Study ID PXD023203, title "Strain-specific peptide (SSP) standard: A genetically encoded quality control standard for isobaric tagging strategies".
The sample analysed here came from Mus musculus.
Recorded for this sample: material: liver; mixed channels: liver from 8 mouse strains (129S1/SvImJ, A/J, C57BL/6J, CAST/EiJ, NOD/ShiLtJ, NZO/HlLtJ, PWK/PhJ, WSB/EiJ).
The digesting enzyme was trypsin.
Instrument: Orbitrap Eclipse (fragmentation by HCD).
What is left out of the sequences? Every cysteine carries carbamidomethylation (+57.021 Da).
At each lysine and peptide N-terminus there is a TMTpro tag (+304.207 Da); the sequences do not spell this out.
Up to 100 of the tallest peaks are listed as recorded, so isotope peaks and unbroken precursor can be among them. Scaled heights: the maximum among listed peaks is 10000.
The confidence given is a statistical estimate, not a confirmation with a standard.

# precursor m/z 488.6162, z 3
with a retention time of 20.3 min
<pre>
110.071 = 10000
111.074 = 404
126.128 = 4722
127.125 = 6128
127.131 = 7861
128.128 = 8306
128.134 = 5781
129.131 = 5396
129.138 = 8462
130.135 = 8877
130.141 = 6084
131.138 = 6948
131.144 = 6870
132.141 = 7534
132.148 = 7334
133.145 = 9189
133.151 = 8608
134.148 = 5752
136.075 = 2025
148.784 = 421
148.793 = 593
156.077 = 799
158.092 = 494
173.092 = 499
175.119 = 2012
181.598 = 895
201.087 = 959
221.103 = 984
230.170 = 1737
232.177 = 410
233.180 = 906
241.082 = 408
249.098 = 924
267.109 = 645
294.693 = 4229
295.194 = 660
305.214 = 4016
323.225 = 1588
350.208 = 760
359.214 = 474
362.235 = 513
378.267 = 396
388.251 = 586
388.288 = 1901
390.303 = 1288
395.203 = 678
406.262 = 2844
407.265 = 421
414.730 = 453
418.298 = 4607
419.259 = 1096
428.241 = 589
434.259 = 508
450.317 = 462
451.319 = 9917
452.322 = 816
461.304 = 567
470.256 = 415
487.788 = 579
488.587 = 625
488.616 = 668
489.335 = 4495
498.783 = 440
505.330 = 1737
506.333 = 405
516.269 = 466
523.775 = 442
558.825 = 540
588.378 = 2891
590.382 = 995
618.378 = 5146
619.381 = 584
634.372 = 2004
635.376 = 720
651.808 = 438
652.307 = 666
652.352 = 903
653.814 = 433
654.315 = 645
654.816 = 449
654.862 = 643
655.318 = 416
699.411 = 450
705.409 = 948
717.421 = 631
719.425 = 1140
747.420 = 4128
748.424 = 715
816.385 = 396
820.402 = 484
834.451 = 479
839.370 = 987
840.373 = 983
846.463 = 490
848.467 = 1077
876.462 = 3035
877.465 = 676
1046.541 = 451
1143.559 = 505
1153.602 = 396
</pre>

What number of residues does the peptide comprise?
Residue count: 7.

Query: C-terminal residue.
K = lysine.

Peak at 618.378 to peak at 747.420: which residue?
The interval measures 129.042 and matches glutamate (E), residue mass 129.043.

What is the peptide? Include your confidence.
LAEEEHK, probability 0.99

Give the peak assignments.
  110.071 Imm-H
  111.074 Imm-H isotope
  126.128 tag reporter
  127.125 tag reporter
  127.131 tag reporter
  128.128 tag reporter
  128.134 tag reporter
  129.131 tag reporter
  129.138 tag reporter
  130.135 tag reporter
  130.141 tag reporter
  131.138 tag reporter
  131.144 tag reporter
  132.141 tag reporter
  132.148 tag reporter
  133.145 tag reporter
  133.151 tag reporter
  134.148 tag reporter
  173.092 internal AE-CO
  201.087 internal AE
  249.098 internal EH-H2O
  267.109 internal EH
  294.693 y2 2+
  295.194 y2 2+ isotope
  305.214 tag ion
  350.208 y3-H2O 2+
  359.214 y3 2+
  390.303 a1
  414.730 y4-H2O 2+
  418.298 b1
  451.319 y1
  452.322 y1 isotope
  488.616 precursor 3+
  523.775 y6 2+
  588.378 y2
  590.382 a3
  618.378 b3
  619.381 b3 isotope
  699.411 y3-H2O
  717.421 y3
  719.425 a4
  747.420 b4
  748.424 b4 isotope
  846.463 y4
  848.467 a5
  876.462 b5
  877.465 b5 isotope
  1046.541 y6

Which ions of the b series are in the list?
b1, b3, b4 and b5.

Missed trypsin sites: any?
There are none.

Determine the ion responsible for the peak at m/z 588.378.
m/z 588.378 is labelled y2, which refers to the last 2 residues (HK), charge 1+.